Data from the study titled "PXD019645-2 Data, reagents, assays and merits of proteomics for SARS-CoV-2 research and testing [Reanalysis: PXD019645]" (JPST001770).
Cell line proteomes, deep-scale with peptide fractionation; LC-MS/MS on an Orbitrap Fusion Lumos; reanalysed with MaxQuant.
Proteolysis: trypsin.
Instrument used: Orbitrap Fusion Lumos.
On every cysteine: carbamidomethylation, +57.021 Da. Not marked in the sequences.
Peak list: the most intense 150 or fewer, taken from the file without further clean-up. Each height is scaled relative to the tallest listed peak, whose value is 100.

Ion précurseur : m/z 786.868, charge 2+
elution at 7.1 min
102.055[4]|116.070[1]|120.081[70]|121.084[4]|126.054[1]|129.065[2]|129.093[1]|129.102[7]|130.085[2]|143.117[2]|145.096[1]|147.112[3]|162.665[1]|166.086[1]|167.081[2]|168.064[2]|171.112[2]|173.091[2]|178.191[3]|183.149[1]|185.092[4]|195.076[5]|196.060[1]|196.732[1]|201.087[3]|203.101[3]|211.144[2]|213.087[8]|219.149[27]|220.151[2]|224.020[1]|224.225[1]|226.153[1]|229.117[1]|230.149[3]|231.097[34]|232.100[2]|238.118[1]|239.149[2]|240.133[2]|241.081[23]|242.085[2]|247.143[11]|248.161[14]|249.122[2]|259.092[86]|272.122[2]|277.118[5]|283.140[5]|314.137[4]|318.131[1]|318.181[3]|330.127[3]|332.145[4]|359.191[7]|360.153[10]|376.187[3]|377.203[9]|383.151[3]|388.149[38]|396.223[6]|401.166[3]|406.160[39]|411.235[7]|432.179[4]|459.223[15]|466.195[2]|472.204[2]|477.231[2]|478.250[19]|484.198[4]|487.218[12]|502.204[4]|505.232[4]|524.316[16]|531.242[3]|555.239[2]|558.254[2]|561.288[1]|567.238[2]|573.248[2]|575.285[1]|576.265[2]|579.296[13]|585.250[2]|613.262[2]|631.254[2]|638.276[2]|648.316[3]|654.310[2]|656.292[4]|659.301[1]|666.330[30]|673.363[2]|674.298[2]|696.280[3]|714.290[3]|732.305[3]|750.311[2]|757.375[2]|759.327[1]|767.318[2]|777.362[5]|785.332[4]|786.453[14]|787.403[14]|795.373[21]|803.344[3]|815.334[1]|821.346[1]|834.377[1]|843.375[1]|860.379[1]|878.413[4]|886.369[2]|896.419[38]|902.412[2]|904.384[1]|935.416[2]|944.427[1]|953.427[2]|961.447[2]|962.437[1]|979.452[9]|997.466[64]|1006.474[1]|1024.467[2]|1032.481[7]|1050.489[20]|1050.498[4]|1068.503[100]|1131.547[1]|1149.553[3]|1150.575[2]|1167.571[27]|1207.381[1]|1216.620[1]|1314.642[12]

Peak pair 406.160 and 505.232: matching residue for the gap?
For a gap of 99.072, the match is valine (V), with residue mass 99.068.

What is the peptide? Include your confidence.
EEFVATTESTTETK (prob. 0.99)

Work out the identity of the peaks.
[(1068.503, "y10"), (259.092, "b2"), (120.081, "imm F"), (997.466, "y9"), (406.160, "b3"), (388.149, "b3-H2O"), (896.419, "y8"), (231.097, "a2"), (666.330, "y6"), (219.149, "int FV-CO"), (1167.571, "y11"), (241.081, "b2-H2O"), (795.373, "y7"), (478.250, "y4"), (248.161, "y2"), (579.296, "y5"), (1314.642, "y12"), (487.218, "b4-H2O"), (247.143, "int FV"), (979.452, "y9-H2O"), (377.203, "y3"), (359.191, "y3-H2O"), (129.102, "y1-H2O"), (777.362, "y7-H2O"), (277.118, "int EF"), (505.232, "b4"), (102.055, "a1"), (1050.498, "y10-H2O"), (332.145, "int TTE"), (878.413, "y8-H2O"), (121.084, "imm F M+1"), (185.092, "int TT-H2O"), (314.137, "int TTE-H2O"), (376.187, "int EFV"), (230.149, "y2-H2O"), (318.181, "int FVA"), (1149.553, "y11-H2O"), (147.112, "y1"), (203.101, "int TT"), (648.316, "y6-H2O"), (171.112, "int VA"), (558.254, "b5-H2O"), (477.231, "a4"), (249.122, "int EF-CO"), (173.091, "int AT"), (130.085, "y1-NH3"), (242.085, "b2-H2O M+1"), (143.117, "int VA-CO"), (576.265, "b5"), (232.100, "a2 M+1"), (220.151, "int FV-CO M+1"), (659.301, "b6-H2O"), (318.131, "int TES"), (561.288, "y5-H2O"), (575.285, "y11-H2O++"), (145.096, "int AT-CO")]

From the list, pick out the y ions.
y1, y2, y3, y4, y5, y6, y7, y8, y9, y10, y11 and y12.

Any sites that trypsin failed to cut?
None.

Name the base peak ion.
That peak, m/z 1068.503, is y10: the last 10 residues (ATTESTTETK), charge 1+.

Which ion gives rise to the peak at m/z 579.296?
m/z 579.296 is identified as y5, representing the last 5 residues (TTETK), charge 1+.